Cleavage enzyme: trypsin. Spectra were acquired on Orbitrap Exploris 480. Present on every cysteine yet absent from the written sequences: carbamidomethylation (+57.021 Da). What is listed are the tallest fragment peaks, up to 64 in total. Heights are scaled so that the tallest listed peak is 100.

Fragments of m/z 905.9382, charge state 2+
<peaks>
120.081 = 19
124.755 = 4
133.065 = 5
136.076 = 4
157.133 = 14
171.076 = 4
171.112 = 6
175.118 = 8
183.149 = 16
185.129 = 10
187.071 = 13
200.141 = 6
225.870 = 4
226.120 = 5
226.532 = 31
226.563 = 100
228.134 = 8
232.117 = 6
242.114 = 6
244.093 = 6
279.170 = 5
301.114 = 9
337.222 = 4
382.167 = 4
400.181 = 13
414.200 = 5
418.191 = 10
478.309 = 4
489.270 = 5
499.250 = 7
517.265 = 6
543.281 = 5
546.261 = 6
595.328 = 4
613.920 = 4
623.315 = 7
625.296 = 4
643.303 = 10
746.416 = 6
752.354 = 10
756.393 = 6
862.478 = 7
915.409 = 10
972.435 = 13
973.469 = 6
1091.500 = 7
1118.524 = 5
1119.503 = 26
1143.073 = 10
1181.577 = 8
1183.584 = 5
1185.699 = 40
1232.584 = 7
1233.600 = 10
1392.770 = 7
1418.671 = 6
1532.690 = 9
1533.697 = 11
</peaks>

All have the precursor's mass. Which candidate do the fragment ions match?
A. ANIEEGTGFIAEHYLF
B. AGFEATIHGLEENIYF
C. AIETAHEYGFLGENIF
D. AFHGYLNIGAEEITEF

C, peptide AIETAHEYGFLGENIF.

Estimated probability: 99%
Peak assignments: 120.081 [F immonium] | 136.076 [Y immonium] | 157.133 [a2] | 185.129 [b2] | 279.170 [y2] | 301.114 [GEN internal] | 623.315 [b6] | 752.354 [b7] | 915.409 [b8] | 972.435 [b9] | 1119.503 [b10] | 1232.584 [b11] | 1418.671 [b13] | 1532.690 [b14] | 1533.697 [b14 M+1]